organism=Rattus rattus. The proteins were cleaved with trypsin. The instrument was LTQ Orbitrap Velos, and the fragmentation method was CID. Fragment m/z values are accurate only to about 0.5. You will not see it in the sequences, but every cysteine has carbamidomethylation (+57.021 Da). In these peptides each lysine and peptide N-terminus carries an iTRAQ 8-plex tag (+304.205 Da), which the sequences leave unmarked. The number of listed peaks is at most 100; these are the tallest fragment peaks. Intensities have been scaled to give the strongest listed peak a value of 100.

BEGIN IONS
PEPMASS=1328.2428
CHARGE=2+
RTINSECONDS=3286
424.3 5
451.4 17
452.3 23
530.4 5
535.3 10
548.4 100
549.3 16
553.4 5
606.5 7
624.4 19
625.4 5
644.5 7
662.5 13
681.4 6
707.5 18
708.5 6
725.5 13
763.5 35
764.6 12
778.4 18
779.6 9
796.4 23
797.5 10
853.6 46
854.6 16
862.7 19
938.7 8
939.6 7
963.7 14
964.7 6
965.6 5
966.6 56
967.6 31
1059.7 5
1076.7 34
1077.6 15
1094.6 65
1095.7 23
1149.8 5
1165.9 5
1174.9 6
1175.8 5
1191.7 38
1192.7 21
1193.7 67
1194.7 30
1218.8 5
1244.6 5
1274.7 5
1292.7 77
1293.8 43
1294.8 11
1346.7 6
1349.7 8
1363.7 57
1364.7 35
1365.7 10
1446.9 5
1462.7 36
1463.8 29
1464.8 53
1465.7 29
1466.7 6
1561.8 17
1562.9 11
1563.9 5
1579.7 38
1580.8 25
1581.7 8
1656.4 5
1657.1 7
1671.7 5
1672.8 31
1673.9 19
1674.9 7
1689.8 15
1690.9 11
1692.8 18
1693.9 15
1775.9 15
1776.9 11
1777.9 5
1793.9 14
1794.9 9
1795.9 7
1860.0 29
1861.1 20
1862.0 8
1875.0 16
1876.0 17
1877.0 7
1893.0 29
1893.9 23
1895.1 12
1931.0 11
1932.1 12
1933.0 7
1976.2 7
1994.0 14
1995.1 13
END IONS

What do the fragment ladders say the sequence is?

The precursor at m/z 1328.2428 with charge 2+ has a neutral mass of 2654.471 Da.

y series, C-terminal residue first, counted from water plus a proton (19.018):
y1 451.4: +432.4 = K(+304.21)
y2 548.4: +97.0 = P
y3 662.5: +114.1 = N
y4 763.5: +101.0 = T
y5 862.7: +99.2 = V
y6 963.7: +101.0 = T
y7 1076.7: +113.0 = L/I
y8 1191.7: +115.0 = D
y10 1363.7: +172.0 = a gap (could be A + T, or D + G, in either order)
y11 1462.7: +99.0 = V
y13 1689.8: +227.1 = a gap (could be A + R, or L/I + N, or Q + V, in either order)
y15 1860.0: +170.2 = a gap (could be A + V, or G + L/I, in either order)
y16 1931.0: +71.0 = A
From the end of the y ladder to the whole peptide (MH+): 724.5 = a gap, left open

b ladder, read from the N-terminal end, beginning with a proton (1.007):
b1 452.3: +451.3 = F with the terminal +304.21
b2 553.4: +101.1 = T
b3 624.4: +71.0 = A
b4 725.5: +101.1 = T
b5 796.4: +70.9 = A
b6 853.6: +57.2 = G
b7 966.6: +113.0 = L/I
b8 1094.6: +128.0 = Q
b9 1193.7: +99.1 = V
b10 1292.7: +99.0 = V
b11 1349.7: +57.0 = G
b12 1464.8: +115.1 = D
b13 1579.7: +114.9 = D
b14 1692.8: +113.1 = L/I
b15 1793.9: +101.1 = T
b16 1893.0: +99.1 = V
b17 1994.0: +101.0 = T
MH+ less water exceeds the last b ion by 643.5, corresponding to a gap, left open

Answer: the peptide is FTATAGIQVVGDDLTVTNPK, with calculated mass 2654.474 Da. The mass differences alone cannot distinguish L from I.

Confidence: 0.99
Annotated peaks: 548.4 = y2, 1292.7 = b10, 1193.7 = b9, 1094.6 = b8, 1363.7 = y10, 966.6 = b7, 1464.8 = b12, 853.6 = b6, 1293.8 = b10 iso1, 1191.7 = y8, 1579.7 = b13, 1462.7 = y11, 763.5 = y4, 1364.7 = y10 iso1, 1076.7 = y7, 967.6 = b7 iso1, 1194.7 = b9 iso1, 1463.8 = y11 iso1, 1860.0 = y15, 1893.0 = b16, 1465.7 = b12 iso1, 1580.8 = b13 iso1, 1095.7 = b8 iso1, 452.3 = b1, 796.4 = b5, 1893.9 = b16 iso1, 1192.7 = y8 iso1, 1861.1 = y15 iso1, 862.7 = y5, 624.4 = b3, 1692.8 = b14, 778.4 = b5-H2O, 707.5 = b4-H2O, 451.4 = y1, 1561.8 = y12 or b13-H2O, 1875.0 = b16-H2O, 549.3 = y2 iso1, 854.6 = b6 iso1, 1689.8 = y13, 1693.9 = b14 iso1, 1775.9 = b15-H2O, 1994.0 = b17, 963.7 = y6, 1793.9 = b15, 662.5 = y3, 1995.1 = b17 iso1, 725.5 = b4, 1932.1 = y16 iso1, 764.6 = y4 iso1, 1931.0 = y16, 1690.9 = y13 iso1, 797.5 = b5 iso1, 535.3 = b2-H2O, 779.6 = b5-H2O iso1, 1794.9 = b15 iso1, 938.7 = a7, 1349.7 = b11, 644.5 = y3-H2O, 606.5 = b3-H2O, 1976.2 = b17-H2O, 964.7 = y6 iso1, 1346.7 = y10-NH3, 708.5 = b4-H2O iso1, 553.4 = b2, 1274.7 = b10-H2O, 424.3 = a1, 1446.9 = b12-H2O, 1165.9 = a9, 530.4 = y2-H2O, 625.4 = b3 iso1, 1059.7 = y7-NH3